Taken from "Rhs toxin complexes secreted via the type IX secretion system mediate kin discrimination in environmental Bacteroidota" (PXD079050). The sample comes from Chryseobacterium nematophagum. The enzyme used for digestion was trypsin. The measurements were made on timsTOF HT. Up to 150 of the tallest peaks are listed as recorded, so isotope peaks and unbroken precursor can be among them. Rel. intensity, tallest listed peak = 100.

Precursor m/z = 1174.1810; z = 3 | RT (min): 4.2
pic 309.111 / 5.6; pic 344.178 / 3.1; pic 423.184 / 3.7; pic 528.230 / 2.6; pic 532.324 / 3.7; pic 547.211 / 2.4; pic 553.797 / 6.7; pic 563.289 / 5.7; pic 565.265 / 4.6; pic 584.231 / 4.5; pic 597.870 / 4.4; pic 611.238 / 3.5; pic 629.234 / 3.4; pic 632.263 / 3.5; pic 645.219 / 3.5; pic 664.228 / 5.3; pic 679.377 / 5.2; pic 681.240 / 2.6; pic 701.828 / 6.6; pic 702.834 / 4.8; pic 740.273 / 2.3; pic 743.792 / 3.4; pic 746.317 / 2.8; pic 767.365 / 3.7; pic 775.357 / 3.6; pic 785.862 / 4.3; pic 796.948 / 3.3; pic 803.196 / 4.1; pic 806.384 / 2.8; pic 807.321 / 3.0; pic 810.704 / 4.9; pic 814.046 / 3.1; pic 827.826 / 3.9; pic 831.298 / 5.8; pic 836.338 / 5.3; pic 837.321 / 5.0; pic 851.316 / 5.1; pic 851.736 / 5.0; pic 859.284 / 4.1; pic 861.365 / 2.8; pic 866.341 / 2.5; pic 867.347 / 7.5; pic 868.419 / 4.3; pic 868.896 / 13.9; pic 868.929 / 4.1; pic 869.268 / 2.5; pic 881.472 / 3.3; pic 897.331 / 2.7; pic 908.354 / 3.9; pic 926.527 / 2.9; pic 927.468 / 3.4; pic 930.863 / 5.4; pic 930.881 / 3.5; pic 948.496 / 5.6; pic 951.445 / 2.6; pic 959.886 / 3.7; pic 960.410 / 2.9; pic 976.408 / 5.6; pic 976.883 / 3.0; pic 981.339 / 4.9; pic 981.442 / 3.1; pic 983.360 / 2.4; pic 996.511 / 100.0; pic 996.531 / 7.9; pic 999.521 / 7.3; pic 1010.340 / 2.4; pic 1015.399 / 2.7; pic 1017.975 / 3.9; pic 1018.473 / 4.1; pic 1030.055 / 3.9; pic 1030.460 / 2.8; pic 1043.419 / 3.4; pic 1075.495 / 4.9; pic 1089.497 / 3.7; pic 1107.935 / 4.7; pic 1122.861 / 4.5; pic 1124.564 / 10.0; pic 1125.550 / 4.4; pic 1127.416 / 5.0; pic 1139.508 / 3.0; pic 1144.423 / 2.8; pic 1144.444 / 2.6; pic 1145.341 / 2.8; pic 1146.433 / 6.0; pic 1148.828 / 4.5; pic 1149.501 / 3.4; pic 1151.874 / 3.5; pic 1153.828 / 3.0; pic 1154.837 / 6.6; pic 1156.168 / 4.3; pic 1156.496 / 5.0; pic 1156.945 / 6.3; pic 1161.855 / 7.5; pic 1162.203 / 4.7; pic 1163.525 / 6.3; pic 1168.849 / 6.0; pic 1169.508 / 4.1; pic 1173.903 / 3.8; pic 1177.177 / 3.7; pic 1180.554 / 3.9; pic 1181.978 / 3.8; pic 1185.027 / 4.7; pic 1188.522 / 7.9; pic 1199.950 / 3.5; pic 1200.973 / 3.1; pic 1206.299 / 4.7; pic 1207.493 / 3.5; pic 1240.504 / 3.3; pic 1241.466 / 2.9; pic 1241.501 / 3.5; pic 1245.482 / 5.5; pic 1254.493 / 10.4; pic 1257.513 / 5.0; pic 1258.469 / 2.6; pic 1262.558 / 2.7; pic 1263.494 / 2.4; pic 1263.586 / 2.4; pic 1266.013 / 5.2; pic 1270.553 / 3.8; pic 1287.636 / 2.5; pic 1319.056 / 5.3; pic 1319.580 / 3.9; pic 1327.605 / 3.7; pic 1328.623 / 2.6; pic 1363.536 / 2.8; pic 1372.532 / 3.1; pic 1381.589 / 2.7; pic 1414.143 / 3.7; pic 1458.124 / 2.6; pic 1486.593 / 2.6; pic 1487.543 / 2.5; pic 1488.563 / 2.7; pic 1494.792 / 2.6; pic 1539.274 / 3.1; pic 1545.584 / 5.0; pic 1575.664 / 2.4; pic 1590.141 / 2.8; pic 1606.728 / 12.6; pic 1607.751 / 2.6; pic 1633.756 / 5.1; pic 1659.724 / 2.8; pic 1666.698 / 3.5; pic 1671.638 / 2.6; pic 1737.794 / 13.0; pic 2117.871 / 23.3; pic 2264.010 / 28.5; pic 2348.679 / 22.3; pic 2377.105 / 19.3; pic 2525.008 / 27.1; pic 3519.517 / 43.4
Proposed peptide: ESFSNDWDYIDNGQ(deam)IEGFDYQPGYEYVLR
How sure: 40%
Lower-ranked matches: ESFSNDWDYIDNGQIEGFDYQ(deam)PGYEYVLR, 20%; ESFSNDWDYIDN(deam)GQIEGFDYQPGYEYVLR, 10%; ESFSNDWDYIDNGQIEGFDYQPGYEYVLR selected as M+1, 10%; other, 20%
Precursor neutral mass: 3519.521 Da
Fragment ions (top candidate):
532.324 → y4-H2O
547.211 → b5-H2O
679.377 → y5
701.828 → y11 2+
775.357 → y12 2+
866.341 → b7
981.339 → b8
996.511 → y8
1017.975 → y17 2+
1018.473 → y17 2+ isotope
1124.564 → y9
1127.416 → b9-NH3
1144.423 → b9
1180.554 → y20-NH3 2+
1240.504 → b10-NH3
1241.501 → b10-NH3 isotope
1257.513 → b10
1287.636 → y10
1319.580 → y22-NH3 2+
1372.532 → b11
1486.593 → b12
1606.728 → y13
2264.010 → y19
2377.105 → y20
2525.008 → b21